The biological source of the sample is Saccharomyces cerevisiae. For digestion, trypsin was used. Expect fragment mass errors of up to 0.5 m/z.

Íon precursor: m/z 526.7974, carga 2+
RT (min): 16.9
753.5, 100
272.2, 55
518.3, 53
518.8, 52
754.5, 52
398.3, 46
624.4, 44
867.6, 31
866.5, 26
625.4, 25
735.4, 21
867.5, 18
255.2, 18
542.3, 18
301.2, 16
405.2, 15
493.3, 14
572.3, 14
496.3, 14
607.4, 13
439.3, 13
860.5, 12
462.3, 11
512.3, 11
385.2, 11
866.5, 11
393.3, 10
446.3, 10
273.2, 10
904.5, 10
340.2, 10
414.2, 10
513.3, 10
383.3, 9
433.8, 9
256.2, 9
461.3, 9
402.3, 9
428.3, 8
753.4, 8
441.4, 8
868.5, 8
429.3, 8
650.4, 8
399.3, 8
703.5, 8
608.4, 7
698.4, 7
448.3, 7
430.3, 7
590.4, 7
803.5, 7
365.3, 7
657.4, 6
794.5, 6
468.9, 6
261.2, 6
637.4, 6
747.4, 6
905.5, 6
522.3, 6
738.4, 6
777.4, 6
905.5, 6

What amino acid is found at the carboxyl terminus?
That is lysine (K).

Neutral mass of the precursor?
1051.580 Da, which is the difference m/z − 1.00728 multiplied by 2.

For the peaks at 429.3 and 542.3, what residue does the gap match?
Difference 113.0, in line with leucine or isoleucine (L/I) (residue mass 113.1).

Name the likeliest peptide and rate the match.
WLELLHNK
How sure: 99%

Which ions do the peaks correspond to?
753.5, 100 y6
272.2, 55 a2
518.3, 53 none
518.8, 52 none
754.5, 52 y6 isotope
398.3, 46 y3
624.4, 44 y5
867.6, 31 none
866.5, 26 y7
625.4, 25 none
735.4, 21 y6-H2O
867.5, 18 y7 isotope
255.2, 18 none
542.3, 18 b4
301.2, 16 none
405.2, 15 none
493.3, 14 none
572.3, 14 none
496.3, 14 none
607.4, 13 y5-NH3
439.3, 13 none
860.5, 12 none
462.3, 11 none
512.3, 11 none
385.2, 11 none
866.5, 11 none
393.3, 10 none
446.3, 10 none
273.2, 10 none
904.5, 10 none
340.2, 10 none
414.2, 10 none
513.3, 10 none
383.3, 9 none
433.8, 9 y7++
256.2, 9 none
461.3, 9 none
402.3, 9 none
428.3, 8 none
753.4, 8 none
441.4, 8 none
868.5, 8 none
429.3, 8 b3
650.4, 8 none
399.3, 8 y3 isotope
703.5, 8 none
608.4, 7 none
698.4, 7 none
448.3, 7 none
430.3, 7 none
590.4, 7 none
803.5, 7 none
365.3, 7 none
657.4, 6 none
794.5, 6 none
468.9, 6 none
261.2, 6 y2
637.4, 6 b5-H2O
747.4, 6 none
905.5, 6 none
522.3, 6 none
738.4, 6 none
777.4, 6 none
905.5, 6 none

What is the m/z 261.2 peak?
The signal at m/z 261.2 corresponds to y2, namely the last 2 residues (NK), charge 1+.

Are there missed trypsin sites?
There are none.

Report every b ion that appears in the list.
b3 and b4.